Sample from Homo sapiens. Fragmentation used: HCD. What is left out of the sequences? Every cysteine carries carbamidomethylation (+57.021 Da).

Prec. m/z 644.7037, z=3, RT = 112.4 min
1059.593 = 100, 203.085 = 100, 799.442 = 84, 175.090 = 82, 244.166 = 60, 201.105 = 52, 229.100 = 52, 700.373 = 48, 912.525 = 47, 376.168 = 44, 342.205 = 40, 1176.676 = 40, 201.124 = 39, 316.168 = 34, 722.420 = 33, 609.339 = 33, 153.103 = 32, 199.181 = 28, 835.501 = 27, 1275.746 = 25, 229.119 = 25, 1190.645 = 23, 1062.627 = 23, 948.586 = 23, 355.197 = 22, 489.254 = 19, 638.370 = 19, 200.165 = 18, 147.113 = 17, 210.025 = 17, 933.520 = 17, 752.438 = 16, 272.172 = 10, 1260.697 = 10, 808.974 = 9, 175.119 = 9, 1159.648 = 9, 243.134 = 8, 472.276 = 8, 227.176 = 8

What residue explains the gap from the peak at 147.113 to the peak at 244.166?
Spacing 97.053 -> proline (P), residue mass 97.053.

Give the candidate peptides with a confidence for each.
AMILDIVNNLLLHVEPK
How sure: secure, 99%

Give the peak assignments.
147.113 = y1, 244.166 = y2, 472.276 = y4, 609.339 = y5, 722.420 = y6, 835.501 = y7, 948.586 = y8, 1062.627 = y9, 1176.676 = y10, 1275.746 = y11, 638.370 = y11 2+, 752.438 = y13 2+, 808.974 = y14 2+, 203.085 = b2, 316.168 = b3, 355.197 = y3-H2O, 1159.648 = y10-NH3, 175.090 = a2, 199.181 = internal IL-CO, 201.124 = internal LD-CO, 227.176 = internal IL, 229.119 = internal LD